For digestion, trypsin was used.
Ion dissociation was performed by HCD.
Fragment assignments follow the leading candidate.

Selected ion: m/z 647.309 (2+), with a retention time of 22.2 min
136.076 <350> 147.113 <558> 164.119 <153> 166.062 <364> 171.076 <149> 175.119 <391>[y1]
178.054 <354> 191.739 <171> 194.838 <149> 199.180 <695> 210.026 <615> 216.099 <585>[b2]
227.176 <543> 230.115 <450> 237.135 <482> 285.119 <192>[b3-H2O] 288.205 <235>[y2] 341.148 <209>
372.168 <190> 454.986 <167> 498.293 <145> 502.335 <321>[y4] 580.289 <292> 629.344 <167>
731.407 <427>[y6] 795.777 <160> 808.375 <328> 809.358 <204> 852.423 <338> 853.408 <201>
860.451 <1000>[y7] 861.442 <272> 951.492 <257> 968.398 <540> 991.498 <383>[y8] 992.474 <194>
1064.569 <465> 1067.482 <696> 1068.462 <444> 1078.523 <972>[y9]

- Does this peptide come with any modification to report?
  No modification to report.

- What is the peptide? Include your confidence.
  TNSMENDTIIR [99%]

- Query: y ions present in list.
  y1, y2, y4, y6, y7, y8 and y9.

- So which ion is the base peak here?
  The ion y7 accounts for m/z 860.451: the last 7 residues (ENDTIIR), charge 1+.